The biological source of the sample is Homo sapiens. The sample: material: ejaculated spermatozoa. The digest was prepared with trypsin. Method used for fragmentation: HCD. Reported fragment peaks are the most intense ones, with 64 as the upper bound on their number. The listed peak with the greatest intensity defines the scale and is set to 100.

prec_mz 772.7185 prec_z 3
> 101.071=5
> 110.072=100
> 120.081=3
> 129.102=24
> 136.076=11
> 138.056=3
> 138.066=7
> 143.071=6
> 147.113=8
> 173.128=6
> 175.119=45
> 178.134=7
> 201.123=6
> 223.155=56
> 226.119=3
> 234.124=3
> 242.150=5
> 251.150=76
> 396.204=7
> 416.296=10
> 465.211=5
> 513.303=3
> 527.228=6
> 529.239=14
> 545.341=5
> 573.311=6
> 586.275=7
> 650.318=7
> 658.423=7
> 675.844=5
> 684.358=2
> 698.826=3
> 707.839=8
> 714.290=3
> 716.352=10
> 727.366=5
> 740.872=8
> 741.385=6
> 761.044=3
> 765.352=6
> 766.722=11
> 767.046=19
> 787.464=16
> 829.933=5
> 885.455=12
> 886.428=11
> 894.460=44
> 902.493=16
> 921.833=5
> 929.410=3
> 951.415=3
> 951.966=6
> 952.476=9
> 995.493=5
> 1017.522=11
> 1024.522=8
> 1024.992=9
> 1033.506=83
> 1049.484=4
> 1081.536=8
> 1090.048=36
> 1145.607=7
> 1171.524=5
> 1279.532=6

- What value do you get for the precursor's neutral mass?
  The calculation (m/z − 1.00728) × 3 returns 2315.134 Da.

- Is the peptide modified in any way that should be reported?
  No, nothing to report.

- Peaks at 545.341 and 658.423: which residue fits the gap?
  A residue mass of 113.084, that of leucine or isoleucine (L/I), matches the observed gap of 113.082.

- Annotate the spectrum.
  110.07 → imm. H
136.08 → imm. Y
175.12 → y1
223.16 → a2
251.15 → b2
396.20 → b3-18
416.30 → y3
465.21 → b7(2+)
529.24 → b4
545.34 → y4
573.31 → y9(2+)
586.28 → b9(2+)
650.32 → b10(2+)
658.42 → y5
698.83 → b11-18(2+)
707.84 → b11(2+)
765.35 → b12(2+)
766.72 → prec-18(3+)
767.05 → prec-17(3+)
787.46 → y6
829.93 → y13(2+)
885.46 → y7-17
894.46 → y14(2+)
902.49 → y7
929.41 → b7
951.97 → y15(2+)
952.48 → y15(2+) M+1
1017.52 → y8
1024.99 → y16-17(2+)
1033.51 → y16(2+)
1081.54 → y17-17(2+)
1090.05 → y17(2+)
1145.61 → y9
1171.52 → b9

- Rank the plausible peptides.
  {"HLYDERDLEKDDELELKR": "99%"}